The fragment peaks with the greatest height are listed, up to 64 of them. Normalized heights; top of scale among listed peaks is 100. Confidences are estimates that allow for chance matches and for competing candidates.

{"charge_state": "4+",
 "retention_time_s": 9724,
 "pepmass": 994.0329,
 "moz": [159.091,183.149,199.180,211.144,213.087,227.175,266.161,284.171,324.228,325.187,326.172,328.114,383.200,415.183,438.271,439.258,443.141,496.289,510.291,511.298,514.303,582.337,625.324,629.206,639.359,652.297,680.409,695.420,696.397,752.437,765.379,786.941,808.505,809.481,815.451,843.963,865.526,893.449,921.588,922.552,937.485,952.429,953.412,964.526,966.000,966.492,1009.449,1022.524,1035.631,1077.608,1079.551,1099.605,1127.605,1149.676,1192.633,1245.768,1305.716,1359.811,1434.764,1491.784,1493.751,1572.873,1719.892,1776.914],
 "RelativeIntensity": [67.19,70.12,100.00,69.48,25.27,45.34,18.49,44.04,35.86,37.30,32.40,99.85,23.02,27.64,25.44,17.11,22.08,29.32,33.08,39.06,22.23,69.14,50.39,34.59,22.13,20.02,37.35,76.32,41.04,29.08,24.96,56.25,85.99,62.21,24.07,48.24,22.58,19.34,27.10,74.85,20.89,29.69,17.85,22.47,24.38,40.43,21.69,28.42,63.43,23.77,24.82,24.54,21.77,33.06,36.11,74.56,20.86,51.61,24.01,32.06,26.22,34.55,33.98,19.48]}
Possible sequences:
1. LIWTIAEHIDLEGLDPLLAD[Carbamidomethyl]DPDDPLNIIIANIHK (less likely, 35%)
2. LIWTIAEHIDLEGLDPLLADD[Carbamidomethyl]PDDPLNIIIANIHK (less likely, 35%)
Annotated peaks for the leading candidate:
199.18 a2
328.11 internal DPD
808.51 y7
695.42 y6
1245.77 y11
183.15 internal PL-CO
211.14 internal PL
582.34 y5
159.09 imm. W
1035.63 y9
786.94 y14 2+
227.18 b2
284.17 y2
511.30 y4
680.41 b6-H2O
325.19 internal PLN
1192.63 b10
324.23 internal PLL
1572.87 y14
1719.89 b15
326.17 internal LDP
1491.78 b13
496.29 b4-H2O
415.18 internal DLEG
921.59 y8
438.27 internal PLNI
213.09 internal DP
966.00 y17 2+
1434.76 b12
1077.61 b9
964.53 b8
514.30 b4
443.14 internal DPDD
1127.61 y20 2+
937.49 y33 4+
1305.72 b11
652.30 internal PDDPLN
266.16 y2-H2O
439.26 internal LDPL

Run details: This one is from Arabidopsis thaliana. The sample was digested using trypsin.